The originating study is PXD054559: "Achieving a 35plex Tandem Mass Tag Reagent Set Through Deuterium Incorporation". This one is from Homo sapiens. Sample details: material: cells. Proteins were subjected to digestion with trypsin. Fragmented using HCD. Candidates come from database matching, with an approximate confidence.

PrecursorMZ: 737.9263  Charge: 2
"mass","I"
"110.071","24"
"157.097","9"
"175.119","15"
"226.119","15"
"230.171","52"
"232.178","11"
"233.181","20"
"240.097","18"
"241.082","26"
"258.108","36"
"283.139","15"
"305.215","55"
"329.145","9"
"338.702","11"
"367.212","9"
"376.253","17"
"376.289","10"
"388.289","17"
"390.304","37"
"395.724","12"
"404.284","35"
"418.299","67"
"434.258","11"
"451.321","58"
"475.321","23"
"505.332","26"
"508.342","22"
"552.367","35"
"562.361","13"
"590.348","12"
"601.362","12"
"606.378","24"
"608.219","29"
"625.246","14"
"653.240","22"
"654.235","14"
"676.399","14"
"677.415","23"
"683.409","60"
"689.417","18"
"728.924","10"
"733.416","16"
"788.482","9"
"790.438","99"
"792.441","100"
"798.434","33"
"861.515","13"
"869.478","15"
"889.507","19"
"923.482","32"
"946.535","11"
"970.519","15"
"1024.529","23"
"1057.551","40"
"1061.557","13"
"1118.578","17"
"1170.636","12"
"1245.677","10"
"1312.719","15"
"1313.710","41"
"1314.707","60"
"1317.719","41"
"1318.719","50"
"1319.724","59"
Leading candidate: (tmtpro)-LSTADMTK(tmtpro) 0.99
Molecular formula: C51[13C]14H113N11[15N]4O20S; Error: +1.5 ppm; Intensity explained: 38%; Backbone bonds with an ion: 7 of 7; Protein match: Cytosol aminopeptidase (LAP3, P28838); Location: 27-34; Organism: Homo sapiens; Observed mass: 1473.838 Da; Termini: one end was not made by the enzyme; Residues whose order the peaks leave open: none
Assigned peaks: y1 +K(tmtpro) = 451.32, y2 +T = 552.37, y3 +M = 683.41, y4 +D = 798.43, y5 +A = 869.48, y6 +T = 970.52, y7 +S = 1057.55, b1 +(tmtpro)-L = 418.30, b2 +S = 505.33, b3 +T = 606.38, b4 +A = 677.42, b5 +D = 792.44, b6 +M = 923.48, b7 +T = 1024.53, a1 = 390.30, parent-H2O 2+ = 728.92, tag ion = 305.22